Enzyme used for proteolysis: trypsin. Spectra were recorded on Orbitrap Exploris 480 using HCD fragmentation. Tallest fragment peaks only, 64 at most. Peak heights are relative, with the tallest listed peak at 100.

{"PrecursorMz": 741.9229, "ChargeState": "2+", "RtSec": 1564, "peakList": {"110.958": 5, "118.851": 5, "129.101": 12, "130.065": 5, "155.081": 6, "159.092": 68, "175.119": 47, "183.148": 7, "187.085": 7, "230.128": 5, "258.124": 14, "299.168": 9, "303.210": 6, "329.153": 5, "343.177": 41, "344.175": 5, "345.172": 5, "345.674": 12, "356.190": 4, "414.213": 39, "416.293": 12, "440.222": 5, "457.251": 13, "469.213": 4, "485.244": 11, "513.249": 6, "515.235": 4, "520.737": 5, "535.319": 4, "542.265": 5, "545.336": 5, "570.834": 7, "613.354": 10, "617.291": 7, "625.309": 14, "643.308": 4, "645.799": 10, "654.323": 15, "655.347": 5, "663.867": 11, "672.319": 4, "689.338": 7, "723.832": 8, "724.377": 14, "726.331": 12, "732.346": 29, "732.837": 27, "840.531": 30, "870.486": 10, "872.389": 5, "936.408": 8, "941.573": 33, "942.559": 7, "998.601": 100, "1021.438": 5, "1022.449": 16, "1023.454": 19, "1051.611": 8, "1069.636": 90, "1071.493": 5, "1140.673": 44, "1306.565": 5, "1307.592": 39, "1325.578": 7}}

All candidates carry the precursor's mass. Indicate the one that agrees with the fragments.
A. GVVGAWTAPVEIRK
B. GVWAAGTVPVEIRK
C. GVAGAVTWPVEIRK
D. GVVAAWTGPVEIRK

B, peptide GVWAAGTVPVEIRK.

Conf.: near certain, 99%
Ion assignments: 129.101 a2, 159.092 imm(W), 230.128 int(WA-CO), 258.124 int(WA), 303.210 y2, 343.177 b3, 414.213 b4, 416.293 y3, 457.251 a5, 485.244 b5, 535.319 y10++, 542.265 b6, 545.336 y4, 570.834 y11++, 625.309 b7-H2O, 643.308 b7, 663.867 y12++, 724.377 b8-H2O, 840.531 y7, 941.573 y8, 998.601 y9, 1051.611 y10-H2O, 1069.636 y10, 1140.673 y11